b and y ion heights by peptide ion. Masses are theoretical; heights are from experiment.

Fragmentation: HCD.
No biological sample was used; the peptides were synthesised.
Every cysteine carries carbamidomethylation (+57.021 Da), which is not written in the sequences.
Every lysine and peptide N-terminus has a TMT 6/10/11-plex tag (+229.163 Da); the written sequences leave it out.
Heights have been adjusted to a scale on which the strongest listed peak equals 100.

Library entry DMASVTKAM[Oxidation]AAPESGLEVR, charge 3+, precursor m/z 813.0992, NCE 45
175.119 = 76.0 y1
274.187 = 79.0 y2
345.197 = 100.0 b1
403.230 = 6.0 y3
476.238 = 43.0 b2
516.314 = 4.0 y4
547.275 = 41.0 b3
573.336 = 12.0 y5
596.344 = 22.0 b7^2
631.863 = 19.0 b8^2
634.307 = 49.0 b4
660.367 = 33.0 y6
705.380 = 18.0 b9^2
733.375 = 19.0 b5
740.899 = 3.0 b10^2
789.410 = 3.0 y7
834.423 = 13.0 b6
886.463 = 19.0 y8
957.500 = 9.0 y9
1028.537 = 14.0 y10

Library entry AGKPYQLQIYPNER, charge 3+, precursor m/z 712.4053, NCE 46
175.119 = 100.0 y1
301.207 = 43.0 b1
304.162 = 17.0 y2
406.773 = 5.0 b4^2
418.204 = 6.0 y3
488.305 = 51.0 b5^2
515.257 = 63.0 y4
552.334 = 87.0 b6^2
608.876 = 25.0 b7^2
672.906 = 20.0 b8^2
678.321 = 32.0 y5
715.487 = 15.0 b3
919.463 = 11.0 y7
975.603 = 4.0 b5
1032.547 = 11.0 y8
1103.661 = 4.0 b6
1160.606 = 4.0 y9
1323.669 = 4.0 y10
1420.722 = 7.0 y11

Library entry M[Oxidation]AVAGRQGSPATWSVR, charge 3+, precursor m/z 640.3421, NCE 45
175.119 = 100.0 y1
274.187 = 13.0 y2
361.219 = 15.0 y3
377.206 = 6.0 b1
408.722 = 4.0 y7^2
448.243 = 10.0 b2
547.311 = 24.0 b3
552.295 = 5.0 b9^2
600.821 = 1.0 b10^2
618.348 = 5.0 b4
622.828 = 3.0 y11^2
636.340 = 3.0 b11^2
648.346 = 23.0 y5
651.339 = 4.0 y12^2
675.370 = 3.0 b5
686.864 = 10.0 b12^2
719.383 = 18.0 y6
736.392 = 8.0 y14^2
771.910 = 29.0 y15^2
816.436 = 66.0 y7
903.468 = 17.0 y8
960.490 = 39.0 y9
1088.548 = 27.0 y10

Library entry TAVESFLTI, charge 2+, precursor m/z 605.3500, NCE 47
132.102 = 18.0 y1
233.150 = 25.0 y2
331.218 = 29.0 b1
402.255 = 72.0 b2
501.323 = 64.0 b3
630.366 = 100.0 b4
717.398 = 72.0 b5
864.466 = 8.0 b6

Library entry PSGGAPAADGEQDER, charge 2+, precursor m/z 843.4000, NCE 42
175.119 = 44.0 y1
304.162 = 100.0 y2
414.255 = 13.0 b2
419.188 = 4.0 y3
471.276 = 9.0 b3
528.298 = 31.0 b4
547.247 = 15.0 y4
599.335 = 43.0 b5
676.290 = 2.0 y5
696.388 = 4.0 b6
733.311 = 84.0 y6
767.425 = 15.0 b7
838.462 = 6.0 b8
848.338 = 4.0 y7
919.375 = 3.0 y8
953.489 = 18.0 b9
990.412 = 2.0 y9
1010.510 = 2.0 b10
1087.465 = 11.0 y10
1139.553 = 3.0 b11
1158.502 = 2.0 y11
1215.524 = 2.0 y12
1272.545 = 2.0 y13
1359.577 = 3.0 y14
1382.639 = 2.0 b13

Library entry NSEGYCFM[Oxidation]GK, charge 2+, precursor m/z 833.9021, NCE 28
344.213 = 66.0 b1
376.276 = 30.0 y1
431.245 = 33.0 b2
433.297 = 60.0 y2
560.288 = 100.0 b3
580.333 = 14.0 y3
617.309 = 27.0 b4
727.401 = 20.0 y4
780.373 = 57.0 b5
887.432 = 25.0 y5
940.403 = 26.0 b6
1087.472 = 20.0 b7
1107.516 = 29.0 y7
1234.507 = 12.0 b8
1236.559 = 6.0 y8
1323.591 = 10.0 y9

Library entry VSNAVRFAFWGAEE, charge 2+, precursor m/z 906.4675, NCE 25
148.060 = 2.0 y1
277.103 = 3.0 y2
329.239 = 25.0 b1
348.140 = 2.0 y3
405.162 = 5.0 y4
416.271 = 4.0 b2
530.314 = 5.0 b3
537.817 = 4.0 b8^2
591.241 = 16.0 y5
601.351 = 3.0 b4
611.351 = 11.0 b9^2
700.419 = 6.0 b5
704.390 = 34.0 b10^2
732.901 = 17.0 b11^2
738.309 = 7.0 y6
768.420 = 38.0 b12^2
809.346 = 3.0 y7
832.941 = 100.0 b13^2
856.520 = 5.0 b6
1003.589 = 2.0 b7
1074.626 = 7.0 b8
1112.516 = 4.0 y9
1211.584 = 3.0 y10
1221.694 = 7.0 b9
1396.664 = 3.0 y12
1407.773 = 4.0 b10

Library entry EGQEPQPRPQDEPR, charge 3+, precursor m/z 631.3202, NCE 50
175.119 = 67.0 y1
272.172 = 100.0 y2
359.213 = 18.0 b1
401.214 = 11.0 y3
416.234 = 22.0 b2
544.293 = 42.0 b3
576.304 = 1.0 b8^2
644.300 = 2.0 y5
673.335 = 32.0 b4
741.353 = 14.0 y6
746.373 = 2.0 b11^2
770.388 = 3.0 b5
898.447 = 5.0 b6
994.506 = 1.0 y8

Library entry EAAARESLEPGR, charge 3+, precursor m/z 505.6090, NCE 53
165.100 = 2.0 y3^2
175.119 = 75.0 y1
232.140 = 9.0 y2
329.193 = 100.0 y3
359.213 = 48.0 b1
364.716 = 9.0 b5^2
429.238 = 7.0 b6^2
430.250 = 59.0 b2
458.236 = 8.0 y4
472.754 = 13.0 b7^2
501.287 = 55.0 b3
529.296 = 3.0 b8^2
571.320 = 10.0 y5
572.324 = 22.0 b4
578.807 = 2.0 y11^2
593.817 = 2.0 b9^2
658.352 = 11.0 y6
787.394 = 6.0 y7

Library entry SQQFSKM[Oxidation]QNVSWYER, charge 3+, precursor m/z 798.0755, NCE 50
175.119 = 100.0 y1
304.162 = 11.0 y2
317.202 = 51.0 b1
445.261 = 52.0 b2
467.225 = 10.0 y3
573.319 = 47.0 b3
582.843 = 10.0 b6^2
653.304 = 13.0 y4
720.388 = 25.0 b4
740.336 = 12.0 y5
807.420 = 18.0 b5
839.405 = 5.0 y6
953.448 = 7.0 y7
1081.506 = 5.0 y8

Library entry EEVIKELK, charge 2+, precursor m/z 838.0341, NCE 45
359.213 = 35.0 b1
376.276 = 32.0 y1
488.255 = 100.0 b2
488.334 = 3.0 y4^2
489.360 = 23.0 y2
529.337 = 4.0 b5^2
544.876 = 2.0 y5^2
587.324 = 67.0 b3
593.858 = 4.0 b6^2
594.410 = 1.0 y6^2
618.402 = 19.0 y3
700.408 = 29.0 b4
975.660 = 13.0 y4
1057.666 = 16.0 b5
1088.744 = 7.0 y5
1186.708 = 14.0 b6
1299.792 = 3.0 b7